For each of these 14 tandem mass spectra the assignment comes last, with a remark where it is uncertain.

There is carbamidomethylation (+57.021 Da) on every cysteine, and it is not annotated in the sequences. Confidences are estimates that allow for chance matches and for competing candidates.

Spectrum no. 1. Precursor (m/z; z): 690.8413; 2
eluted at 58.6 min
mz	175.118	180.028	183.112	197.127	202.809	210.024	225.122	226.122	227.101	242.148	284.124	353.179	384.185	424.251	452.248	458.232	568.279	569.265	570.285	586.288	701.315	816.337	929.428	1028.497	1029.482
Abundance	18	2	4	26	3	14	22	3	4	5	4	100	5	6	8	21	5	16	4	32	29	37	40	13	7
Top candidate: [Gln->pyro-Glu]-QLQVLDDQGPER
Reliability: high, 99%
Modified residues: cyclisation to pyroglutamate on the N-terminus
Precursor neutral mass: 1379.668 Da
Ion assignments:
mz,ion
175.118,y1
197.127,a2
225.122,b2
227.101,int. PE
242.148,int. LQ
284.124,int. GPE
353.179,b3
384.185,y3-NH3
424.251,a4
452.248,b4
458.232,y4
568.279,y5-H2O
569.265,y5-NH3
586.288,y5
701.315,y6
816.337,y7
929.428,y8
1028.497,y9

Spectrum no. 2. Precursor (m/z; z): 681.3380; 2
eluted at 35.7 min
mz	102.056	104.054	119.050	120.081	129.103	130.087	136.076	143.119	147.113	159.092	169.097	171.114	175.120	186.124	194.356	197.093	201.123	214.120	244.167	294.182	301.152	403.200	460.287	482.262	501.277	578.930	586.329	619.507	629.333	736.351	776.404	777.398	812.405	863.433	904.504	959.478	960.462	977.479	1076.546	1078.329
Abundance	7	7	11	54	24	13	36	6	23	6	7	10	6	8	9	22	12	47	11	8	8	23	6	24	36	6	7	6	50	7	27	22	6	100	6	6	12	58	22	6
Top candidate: [Acetyl]-DKVNSFFSTFK
Reliability: high, 98%
Modified residues: acetylation on the N-terminus
Precursor neutral mass: 1360.661 Da
Ion assignments:
mz,ion
120.081,immonium F
129.103,y1-H2O
130.087,y1-NH3
147.113,y1
186.124,int. VN-CO
214.120,int. VN
294.182,y2
301.152,int. VNS
482.262,y4
629.333,y5
776.404,y6
863.433,y7
959.478,y8-H2O
960.462,y8-NH3
977.479,y8
1076.546,y9

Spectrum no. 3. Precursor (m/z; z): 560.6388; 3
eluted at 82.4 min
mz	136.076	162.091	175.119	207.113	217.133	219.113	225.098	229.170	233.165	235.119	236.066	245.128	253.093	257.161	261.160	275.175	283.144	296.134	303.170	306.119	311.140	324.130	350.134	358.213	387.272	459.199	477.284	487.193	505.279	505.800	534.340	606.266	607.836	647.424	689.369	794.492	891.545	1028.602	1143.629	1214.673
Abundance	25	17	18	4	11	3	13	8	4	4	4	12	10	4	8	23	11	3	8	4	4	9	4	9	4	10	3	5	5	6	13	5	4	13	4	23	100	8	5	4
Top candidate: [Acetyl]-LFYADHPFIFLVR
Reliability: high, 99%
Modified residues: acetylation on the N-terminus
Precursor neutral mass: 1678.895 Da
Ion assignments:
mz,ion
136.076,immonium Y
175.119,y1
217.133,int. PF-CO
225.098,int. DH-CO
233.165,int. FI-CO
235.119,int. HP
245.128,int. PF
253.093,int. DH
257.161,y2-NH3
261.160,int. FI
275.175,a2
283.144,int. FY-CO
303.170,b2
311.140,int. FY
324.130,int. ADH
350.134,int. YAD
358.213,int. PFI
387.272,y3
487.193,int. YADH
505.279,int. PFIF
534.340,y4
607.836,y10++
647.424,y5
689.369,y11++
794.492,y6
891.545,y7
1028.602,y8
1143.629,y9
1214.673,y10

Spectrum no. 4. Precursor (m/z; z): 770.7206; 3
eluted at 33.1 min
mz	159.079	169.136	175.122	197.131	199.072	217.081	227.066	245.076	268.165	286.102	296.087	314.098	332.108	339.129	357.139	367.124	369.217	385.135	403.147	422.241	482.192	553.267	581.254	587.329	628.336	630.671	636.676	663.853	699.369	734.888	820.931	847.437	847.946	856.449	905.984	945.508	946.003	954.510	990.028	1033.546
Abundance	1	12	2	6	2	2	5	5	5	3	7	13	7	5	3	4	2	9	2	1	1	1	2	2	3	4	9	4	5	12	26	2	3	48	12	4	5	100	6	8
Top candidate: EDSAPVATAAAAGQVQQQQQRR
Reliability: high, 99%
Modified residues: none
Precursor neutral mass: 2309.140 Da
Ion assignments:
mz,ion
217.081,a2
227.066,b2-H2O
245.076,b2
268.165,int. APV
314.098,b3-H2O
332.108,b3
385.135,b4-H2O
403.147,b4
482.192,b5-H2O
581.254,b6-H2O
628.336,y10++
663.853,y11++
699.369,y12++
734.888,y13++
820.931,y15++
847.437,y16-H2O++
847.946,y16-H2O++ isotope
856.449,y16++
905.984,y17++
945.508,y18-H2O++
946.003,y18-NH3++
954.510,y18++
990.028,y19++
1033.546,y20++

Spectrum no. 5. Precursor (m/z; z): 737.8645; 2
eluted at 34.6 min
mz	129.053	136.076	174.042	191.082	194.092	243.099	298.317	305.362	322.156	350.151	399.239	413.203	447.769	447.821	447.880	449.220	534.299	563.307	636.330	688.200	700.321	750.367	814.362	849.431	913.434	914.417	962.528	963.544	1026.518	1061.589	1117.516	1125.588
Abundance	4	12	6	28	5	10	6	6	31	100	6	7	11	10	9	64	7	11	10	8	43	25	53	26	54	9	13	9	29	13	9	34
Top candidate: YWVIVNPM[Oxidation]GHSR
Reliability: fairly high, 90%
Modified residues: oxidation on M8
Precursor neutral mass: 1473.714 Da
Ion assignments:
mz,ion
136.076,immonium Y
322.156,a2
350.151,b2
399.239,int. WVI
449.220,b3
700.321,y6
750.367,y7-CH4SO
814.362,y7
849.431,y8-CH4SO
913.434,y8
1026.518,y9
1061.589,y10-CH4SO
1125.588,y10

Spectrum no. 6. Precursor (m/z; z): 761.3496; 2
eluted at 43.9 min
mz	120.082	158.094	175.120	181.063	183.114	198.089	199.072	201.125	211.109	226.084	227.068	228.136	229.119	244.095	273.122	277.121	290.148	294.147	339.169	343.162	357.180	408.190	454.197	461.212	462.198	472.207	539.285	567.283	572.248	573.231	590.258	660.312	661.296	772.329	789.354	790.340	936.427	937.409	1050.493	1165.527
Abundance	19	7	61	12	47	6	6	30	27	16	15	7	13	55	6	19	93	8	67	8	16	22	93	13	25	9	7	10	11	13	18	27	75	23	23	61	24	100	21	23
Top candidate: EVQDLFEAQGN[Deamidated]DR
Reliability: high, 99%
Modified residues: deamidation on N11
Precursor neutral mass: 1520.685 Da
Ion assignments:
mz,ion
120.082,immonium F
158.094,y1-NH3
175.120,y1
201.125,a2
211.109,b2-H2O
228.136,int. VQ
229.119,b2
244.095,int. QD
273.122,y2-NH3
277.121,int. FE
290.148,y2
339.169,b3-H2O
343.162,int. VQD
357.180,b3
454.197,b4-H2O
462.198,y4
472.207,b4
567.283,b5-H2O
572.248,y5-H2O
573.231,y5-NH3
590.258,y5
661.296,y6
772.329,y7-H2O
790.340,y7
937.409,y8
1050.493,y9
1165.527,y10

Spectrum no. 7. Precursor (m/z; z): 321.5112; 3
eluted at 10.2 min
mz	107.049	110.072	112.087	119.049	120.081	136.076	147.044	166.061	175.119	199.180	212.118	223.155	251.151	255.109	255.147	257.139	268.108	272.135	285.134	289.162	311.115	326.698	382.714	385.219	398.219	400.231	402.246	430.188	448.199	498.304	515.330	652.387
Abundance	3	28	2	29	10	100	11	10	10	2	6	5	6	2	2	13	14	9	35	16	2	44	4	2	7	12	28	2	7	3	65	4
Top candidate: YFHLINR
Reliability: high, 99%
Modified residues: none
Precursor neutral mass: 961.512 Da
Ion assignments:
mz,ion
110.072,immonium H
112.087,immonium R-NH3
120.081,immonium F
136.076,immonium Y
175.119,y1
223.155,int. HL-CO
251.151,int. HL
257.139,int. FH-CO
272.135,y2-NH3
285.134,int. FH
289.162,y2
326.698,y5++
385.219,y3-NH3
398.219,int. FHL
400.231,y6++
402.246,y3
430.188,b3-H2O
448.199,b3
498.304,y4-NH3
515.330,y4
652.387,y5

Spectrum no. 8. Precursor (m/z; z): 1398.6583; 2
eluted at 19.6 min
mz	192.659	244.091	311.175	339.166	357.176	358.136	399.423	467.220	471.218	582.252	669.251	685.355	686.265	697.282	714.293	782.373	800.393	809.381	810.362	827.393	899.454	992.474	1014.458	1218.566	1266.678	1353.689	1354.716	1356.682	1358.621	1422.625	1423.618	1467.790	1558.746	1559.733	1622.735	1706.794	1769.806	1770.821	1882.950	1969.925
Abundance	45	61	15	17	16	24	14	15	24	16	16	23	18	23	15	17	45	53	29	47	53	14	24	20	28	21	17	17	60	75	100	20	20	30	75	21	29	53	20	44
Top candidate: ENIQDNISLFSLGM[Oxidation]GFDVDYDFLK
Reliability: high, 99%
Modified residues: oxidation on M14
Precursor neutral mass: 2795.302 Da
Ion assignments:
mz,ion
244.091,b2
339.166,b3-H2O
357.176,b3
358.136,int. QDN
467.220,b4-H2O
471.218,int. NIQD
582.252,b5-H2O
685.355,y5
697.282,b6-NH3
782.373,y6-H2O
800.393,y6
809.381,b7-H2O
810.362,b7-NH3
827.393,b7
899.454,y7
1218.566,y10
1356.682,b12-H2O
1358.621,y12-CH4SO
1422.625,y12
1423.618,y12 isotope
1558.746,y14-CH4SO
1622.735,y14
1769.806,y15
1770.821,y15 isotope
1969.925,y17

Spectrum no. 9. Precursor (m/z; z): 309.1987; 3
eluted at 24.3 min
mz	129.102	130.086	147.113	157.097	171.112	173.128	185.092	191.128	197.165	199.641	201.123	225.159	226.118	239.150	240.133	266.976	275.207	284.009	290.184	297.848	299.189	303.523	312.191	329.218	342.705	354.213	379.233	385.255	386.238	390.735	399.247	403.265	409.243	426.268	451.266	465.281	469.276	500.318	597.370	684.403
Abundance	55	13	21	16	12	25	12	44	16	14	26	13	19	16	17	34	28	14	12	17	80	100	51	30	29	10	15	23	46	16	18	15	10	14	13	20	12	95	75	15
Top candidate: KLSPPQKK
Reliability: high, 99%
Modified residues: none
Precursor neutral mass: 924.574 Da
Ion assignments:
mz,ion
129.102,y1-H2O
130.086,y1-NH3
147.113,y1
157.097,int. SP-CO
173.128,int. LS-CO
185.092,int. SP
201.123,int. LS
225.159,b2-NH3
226.118,int. PQ
275.207,y2
299.189,y5++
303.523,parent-NH3+++
312.191,b3-NH3
329.218,b3
342.705,y6++
354.213,int. PQK
385.255,y3-H2O
386.238,y3-NH3
390.735,y7-NH3++
399.247,y7++
403.265,y3
409.243,b4-NH3
426.268,b4
451.266,int. PPQK
500.318,y4
597.370,y5
684.403,y6

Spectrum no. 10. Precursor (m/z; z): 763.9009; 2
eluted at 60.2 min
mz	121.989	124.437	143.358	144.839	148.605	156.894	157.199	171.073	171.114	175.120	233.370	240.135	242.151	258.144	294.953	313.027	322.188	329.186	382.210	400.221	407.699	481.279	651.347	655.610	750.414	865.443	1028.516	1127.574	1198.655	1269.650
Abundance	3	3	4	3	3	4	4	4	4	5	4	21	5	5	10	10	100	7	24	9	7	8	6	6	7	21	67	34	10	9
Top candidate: GTVAAVYDVTLN[Deamidated]FR
Reliability: high, 99%
Modified residues: deamidation on N12
Precursor neutral mass: 1525.787 Da
Ion assignments:
mz,ion
171.114,int. VA
175.120,y1
240.135,b3-H2O
242.151,int. VAA
258.144,b3
322.188,y2
329.186,b4
382.210,b5-H2O
400.221,b5
481.279,b6-H2O
651.347,y5
750.414,y6
865.443,y7
1028.516,y8
1127.574,y9
1269.650,y11

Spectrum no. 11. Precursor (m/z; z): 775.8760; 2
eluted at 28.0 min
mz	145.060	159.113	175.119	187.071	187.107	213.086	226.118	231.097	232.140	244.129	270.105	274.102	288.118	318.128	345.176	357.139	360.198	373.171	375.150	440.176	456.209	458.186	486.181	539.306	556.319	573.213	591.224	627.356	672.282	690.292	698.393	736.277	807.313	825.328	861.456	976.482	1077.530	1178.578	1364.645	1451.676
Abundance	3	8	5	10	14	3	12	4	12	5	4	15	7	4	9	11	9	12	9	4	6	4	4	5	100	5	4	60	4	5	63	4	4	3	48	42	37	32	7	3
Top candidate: [Acetyl]-TDGGTTDYAAPVKGR
Reliability: low, 45%
Precursor neutral mass: 1549.737 Da
Ion assignments:
mz,ion
175.119,y1
231.097,a2
232.140,y2
288.118,a3

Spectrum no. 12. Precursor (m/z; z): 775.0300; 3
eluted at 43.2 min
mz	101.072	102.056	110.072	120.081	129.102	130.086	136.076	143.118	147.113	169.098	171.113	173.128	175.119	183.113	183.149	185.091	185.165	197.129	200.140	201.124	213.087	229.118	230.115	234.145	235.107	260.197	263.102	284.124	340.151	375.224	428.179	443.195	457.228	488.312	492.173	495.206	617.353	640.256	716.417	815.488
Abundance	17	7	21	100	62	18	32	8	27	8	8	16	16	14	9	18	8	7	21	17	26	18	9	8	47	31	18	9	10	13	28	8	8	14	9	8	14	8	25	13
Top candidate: DFNDPSQDPDFTQVVELDLK selected as M+1
Reliability: fairly high, 85%
Modified residues: none
Precursor neutral mass: 2322.068 Da (M+1 peak)
Ion assignments:
mz,ion
101.072,immonium Q
102.056,immonium E
120.081,immonium F
129.102,y1-H2O
130.086,y1-NH3
147.113,y1
185.091,int. PS
201.124,int. VE-CO
213.087,int. DP
229.118,int. VE
230.115,int. TQ
235.107,a2
260.197,y2
263.102,b2
375.224,y3
428.179,int. DPSQ
457.228,int. VELD
488.312,y4
492.173,b4
617.353,y5
640.256,int. PSQDPD
716.417,y6
815.488,y7

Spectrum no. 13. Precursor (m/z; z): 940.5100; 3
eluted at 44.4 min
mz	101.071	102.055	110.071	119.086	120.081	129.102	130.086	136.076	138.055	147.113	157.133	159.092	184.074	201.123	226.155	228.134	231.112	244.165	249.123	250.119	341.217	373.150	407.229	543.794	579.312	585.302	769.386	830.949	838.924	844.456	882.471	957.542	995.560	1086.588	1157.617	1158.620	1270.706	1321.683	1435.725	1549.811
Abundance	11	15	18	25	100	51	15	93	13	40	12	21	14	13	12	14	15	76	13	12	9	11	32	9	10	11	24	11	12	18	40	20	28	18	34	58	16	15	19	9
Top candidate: VGLFNAELLEALLNYYILNTFYPK selected as M+1
Reliability: fairly high, 90%
Modified residues: none
Precursor neutral mass: 2818.508 Da (M+1 peak)
Ion assignments:
mz,ion
102.055,immonium E
120.081,immonium F
129.102,a2
130.086,y1-NH3
136.076,immonium Y
147.113,y1
226.155,y2-H2O
228.134,int. LN
231.112,int. TF-H2O
244.165,y2
249.123,int. TF
341.217,int. LLN
407.229,y3
585.302,b6-NH3
769.386,y6
844.456,b8
882.471,y7
957.542,b9
995.560,y8
1086.588,b10
1157.617,b11
1158.620,y9
1270.706,b12
1321.683,y10
1435.725,y11

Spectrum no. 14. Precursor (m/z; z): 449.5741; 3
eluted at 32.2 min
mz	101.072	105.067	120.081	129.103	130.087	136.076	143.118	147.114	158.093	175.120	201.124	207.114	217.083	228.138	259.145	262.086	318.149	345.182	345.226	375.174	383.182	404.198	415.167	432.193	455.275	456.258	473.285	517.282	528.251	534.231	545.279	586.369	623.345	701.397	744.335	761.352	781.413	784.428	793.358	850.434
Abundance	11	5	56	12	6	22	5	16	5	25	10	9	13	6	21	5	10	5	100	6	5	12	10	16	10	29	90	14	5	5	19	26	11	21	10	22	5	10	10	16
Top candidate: LNM[Oxidation]GITDLQGLR
Reliability: high, 99%
Modified residues: oxidation on M3
Precursor neutral mass: 1345.700 Da
Ion assignments:
mz,ion
101.072,immonium Q
158.093,y1-NH3
175.120,y1
217.083,int. TD
228.138,b2
262.086,int. NM[Oxidation]
318.149,int. M[Oxidation]GI
345.226,y3
375.174,b3
404.198,a4
415.167,b4-NH3
432.193,b4
455.275,y4-H2O
456.258,y4-NH3
473.285,y4
517.282,a5
528.251,b5-NH3
545.279,b5
586.369,y5
701.397,y6
761.352,b7
784.428,y7-H2O

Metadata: The origin of the sample is Homo sapiens. The digestion used trypsin. Precursor fragmentation: HCD.